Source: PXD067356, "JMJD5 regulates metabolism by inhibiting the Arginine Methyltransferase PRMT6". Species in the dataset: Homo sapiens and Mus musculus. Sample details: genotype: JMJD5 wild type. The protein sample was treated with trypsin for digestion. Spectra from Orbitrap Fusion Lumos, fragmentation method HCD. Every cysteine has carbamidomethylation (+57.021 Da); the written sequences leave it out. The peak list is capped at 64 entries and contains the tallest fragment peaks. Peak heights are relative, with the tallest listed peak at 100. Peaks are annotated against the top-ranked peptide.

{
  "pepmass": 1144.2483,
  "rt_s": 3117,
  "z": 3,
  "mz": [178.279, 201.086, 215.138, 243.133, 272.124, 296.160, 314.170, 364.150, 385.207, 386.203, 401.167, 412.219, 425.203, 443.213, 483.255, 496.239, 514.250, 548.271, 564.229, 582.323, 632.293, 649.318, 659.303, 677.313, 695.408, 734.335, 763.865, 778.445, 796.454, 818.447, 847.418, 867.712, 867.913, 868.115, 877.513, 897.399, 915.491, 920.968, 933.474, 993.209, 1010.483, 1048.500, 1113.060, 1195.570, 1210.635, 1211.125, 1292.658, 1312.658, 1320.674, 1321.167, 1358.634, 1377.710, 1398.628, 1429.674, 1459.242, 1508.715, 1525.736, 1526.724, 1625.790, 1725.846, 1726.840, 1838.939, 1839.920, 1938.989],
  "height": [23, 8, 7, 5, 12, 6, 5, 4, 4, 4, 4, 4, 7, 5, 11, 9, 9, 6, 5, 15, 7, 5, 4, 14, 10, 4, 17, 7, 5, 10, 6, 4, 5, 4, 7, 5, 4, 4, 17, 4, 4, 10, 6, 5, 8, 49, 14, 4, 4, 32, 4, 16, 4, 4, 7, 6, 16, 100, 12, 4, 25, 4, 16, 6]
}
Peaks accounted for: y13 at 1526.724 | y22++ at 1211.125 | y24++ at 1321.167 | y15 at 1726.840 | y13++ at 763.865 | y8 at 933.474 | y25++ at 1377.710 | y16 at 1839.920 | int. PVTNAV at 582.323 | b6 at 677.313 | y23++ at 1292.658 | y14 at 1625.790 | int. AEA at 272.124 | int. PVTNA at 483.255 | y7 at 818.447 | y9 at 1048.500 | b5-H2O at 496.239 | b5 at 514.250 | int. AE at 201.086 | a2 at 215.138 | y26++ at 1459.242 | b4-H2O at 425.203 | y17 at 1938.989 | y13-H2O at 1508.715 | b3-H2O at 296.160 | b8 at 847.418 | y20++ at 1113.060 | b4 at 443.213 | a6 at 649.318 | b3 at 314.170 | b2 at 243.133 | y10 at 1195.570 | b9 at 1010.483 | b6-H2O at 659.303 | int. PVTN at 412.219 | int. EAY at 364.150 | y11 at 1358.634 | y12 at 1429.674 | int. IAEA at 385.207 | y24-NH3++ at 1312.658 | int. VTNA at 386.203
Best hit: EIAEAYLGYPVTNAVITVPAYFN(+0.98)DSQRQATK
Probability correct: 99%
Runners-up: none
PTMs: deamidation on N23 | Formula: C155H236N38O50 | Monoisotopic mass: 3429.7093 Da | Backbone bonds with an ion: 20 of 30 | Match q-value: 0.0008 | Measured neutral mass: 3429.723 Da | Order not fixed by the main ion series: E1-I2, P10-V11, T12-A14, S25-K31